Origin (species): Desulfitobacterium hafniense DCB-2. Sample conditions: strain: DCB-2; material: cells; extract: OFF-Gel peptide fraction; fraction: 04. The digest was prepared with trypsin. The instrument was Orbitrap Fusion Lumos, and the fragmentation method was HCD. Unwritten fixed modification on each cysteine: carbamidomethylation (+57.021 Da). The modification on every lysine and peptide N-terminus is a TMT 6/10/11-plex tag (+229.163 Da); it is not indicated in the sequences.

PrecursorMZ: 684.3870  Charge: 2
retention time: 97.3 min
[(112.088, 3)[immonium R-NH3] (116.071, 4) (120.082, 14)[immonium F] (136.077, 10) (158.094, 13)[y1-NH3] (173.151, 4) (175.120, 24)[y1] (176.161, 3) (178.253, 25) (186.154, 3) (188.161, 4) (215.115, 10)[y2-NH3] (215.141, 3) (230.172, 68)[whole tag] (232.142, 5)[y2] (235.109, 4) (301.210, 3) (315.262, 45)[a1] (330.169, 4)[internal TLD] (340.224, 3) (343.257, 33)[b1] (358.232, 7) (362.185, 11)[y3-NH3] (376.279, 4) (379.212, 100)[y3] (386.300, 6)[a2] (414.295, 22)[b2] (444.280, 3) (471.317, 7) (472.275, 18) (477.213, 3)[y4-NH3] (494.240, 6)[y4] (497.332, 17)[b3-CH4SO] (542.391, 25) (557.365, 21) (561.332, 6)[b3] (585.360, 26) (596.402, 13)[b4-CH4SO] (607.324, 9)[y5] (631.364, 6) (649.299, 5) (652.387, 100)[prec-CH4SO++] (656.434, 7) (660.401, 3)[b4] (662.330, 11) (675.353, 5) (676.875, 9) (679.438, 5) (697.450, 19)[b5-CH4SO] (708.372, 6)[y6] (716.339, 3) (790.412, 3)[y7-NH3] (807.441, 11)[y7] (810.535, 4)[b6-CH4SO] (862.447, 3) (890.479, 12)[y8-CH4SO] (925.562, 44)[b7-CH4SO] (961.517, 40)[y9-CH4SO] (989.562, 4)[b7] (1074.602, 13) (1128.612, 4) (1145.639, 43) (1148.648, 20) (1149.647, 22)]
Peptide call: IAM(ox)VTLDFGR
P(correct): 99%
Chemical formula: C58[13C]4H103N14[15N]O17S
Calculated monoisotopic mass: 1366.7482 Da
Precursor mass error: +8.2 ppm
Cleavages seen: 9 of 9
Protein: Acyl-CoA dehydrogenase domain protein (Dhaf_2863, B8FXG7)
Location: 234-243